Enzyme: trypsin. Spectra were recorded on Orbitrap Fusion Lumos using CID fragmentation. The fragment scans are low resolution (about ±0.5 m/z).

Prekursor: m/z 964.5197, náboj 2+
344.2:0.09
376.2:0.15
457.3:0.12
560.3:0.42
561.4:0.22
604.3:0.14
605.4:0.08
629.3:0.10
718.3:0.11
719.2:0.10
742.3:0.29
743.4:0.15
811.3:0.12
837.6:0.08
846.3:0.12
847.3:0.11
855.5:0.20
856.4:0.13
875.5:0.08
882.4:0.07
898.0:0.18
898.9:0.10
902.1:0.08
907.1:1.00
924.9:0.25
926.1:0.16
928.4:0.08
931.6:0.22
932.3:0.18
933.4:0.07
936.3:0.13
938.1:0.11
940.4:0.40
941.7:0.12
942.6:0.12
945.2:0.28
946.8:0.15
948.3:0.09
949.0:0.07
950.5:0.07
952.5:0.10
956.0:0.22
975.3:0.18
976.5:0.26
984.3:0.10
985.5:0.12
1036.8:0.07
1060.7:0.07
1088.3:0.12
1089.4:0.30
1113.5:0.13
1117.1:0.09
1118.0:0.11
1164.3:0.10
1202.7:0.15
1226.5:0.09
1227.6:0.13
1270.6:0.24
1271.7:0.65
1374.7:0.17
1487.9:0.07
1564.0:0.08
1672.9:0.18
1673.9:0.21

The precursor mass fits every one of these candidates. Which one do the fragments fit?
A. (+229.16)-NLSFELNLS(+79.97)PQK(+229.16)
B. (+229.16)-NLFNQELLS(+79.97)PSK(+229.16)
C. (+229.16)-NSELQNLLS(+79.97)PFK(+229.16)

B, sequence (+229.16)-NLFNQELLS(+79.97)PSK(+229.16).

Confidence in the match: 0.98
Peak identities:
560.3 y3
742.3 y5-H3PO4
1270.6 b9-H3PO4
855.5 y6-H3PO4
975.3 b6
743.4 y5-H3PO4 13C
376.2 y1
604.3 b3
856.4 y6-H3PO4 13C
457.3 b2
846.3 b5
718.3 b4
629.3 y4-H3PO4
1226.5 y9-H3PO4
344.2 b1
1060.7 a7